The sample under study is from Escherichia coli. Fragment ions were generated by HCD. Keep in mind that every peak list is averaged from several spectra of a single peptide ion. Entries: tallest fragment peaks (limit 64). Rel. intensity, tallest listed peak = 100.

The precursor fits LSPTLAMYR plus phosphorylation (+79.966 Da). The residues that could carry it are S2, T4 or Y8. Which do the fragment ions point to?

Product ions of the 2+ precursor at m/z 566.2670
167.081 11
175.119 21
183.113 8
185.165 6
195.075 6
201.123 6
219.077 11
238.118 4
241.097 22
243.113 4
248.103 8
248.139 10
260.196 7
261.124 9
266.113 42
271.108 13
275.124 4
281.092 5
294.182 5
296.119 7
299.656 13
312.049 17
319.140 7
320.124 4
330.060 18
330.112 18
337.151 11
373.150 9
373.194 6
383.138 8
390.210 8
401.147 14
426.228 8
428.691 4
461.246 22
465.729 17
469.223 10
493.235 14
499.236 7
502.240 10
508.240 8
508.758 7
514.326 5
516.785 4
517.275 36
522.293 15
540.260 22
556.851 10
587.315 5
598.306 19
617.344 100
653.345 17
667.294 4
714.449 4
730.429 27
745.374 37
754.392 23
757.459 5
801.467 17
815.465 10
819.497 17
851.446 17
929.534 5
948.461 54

The modification is located at S2, i.e. LS[Phospho]PTLAMYR. Agreement with y7++ at 426.228, y6+ at 754.392 and y7+ at 851.446 is found for S2 but not for T4. S2, not Y8, is consistent with y4+ at 540.260, y6+ at 754.392 and y7+ at 851.446.

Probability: 0.99
Annotated peaks:
- prec-H3PO4++, 517.275
- y6+, 754.392
- y4+, 540.260
- y1+, 175.119
- y7+, 851.446
- y5+, 653.345
- y3+, 469.223
- y7++, 426.228
- b2-H3PO4+, 183.113
- b2+, 281.092